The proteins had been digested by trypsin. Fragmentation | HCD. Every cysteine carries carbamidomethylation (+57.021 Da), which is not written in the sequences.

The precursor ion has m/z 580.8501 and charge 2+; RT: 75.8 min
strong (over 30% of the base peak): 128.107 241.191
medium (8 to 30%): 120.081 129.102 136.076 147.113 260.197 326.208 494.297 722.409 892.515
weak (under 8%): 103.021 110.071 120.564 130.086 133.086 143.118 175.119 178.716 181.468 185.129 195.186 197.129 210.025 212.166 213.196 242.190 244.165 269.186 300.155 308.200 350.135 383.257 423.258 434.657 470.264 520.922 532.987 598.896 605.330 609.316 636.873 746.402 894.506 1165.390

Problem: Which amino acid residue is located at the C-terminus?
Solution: K, that is, lysine.

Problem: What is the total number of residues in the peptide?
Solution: 10 amino acid residues.

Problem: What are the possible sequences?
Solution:
#1 [Acetyl]-ILGLLDAYLK | near certain

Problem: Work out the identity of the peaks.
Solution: {"128.11": "a(1)", "129.10": "y(1)-H2O", "130.09": "y(1)-NH3", "136.08": "immonium Y", "147.11": "y(1)", "241.19": "a(2)", "260.20": "y(2)", "269.19": "b(2)", "300.16": "internal-LDA", "308.20": "b(3)-H2O", "326.21": "b(3)", "350.14": "internal-DAY", "423.26": "y(3)", "494.30": "y(4)", "722.41": "y(6)", "892.52": "y(8)"}

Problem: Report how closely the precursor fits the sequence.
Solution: m/z calculated: 580.8499. Resulting error: +0.3 ppm.

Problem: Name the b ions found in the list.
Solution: b2 and b3.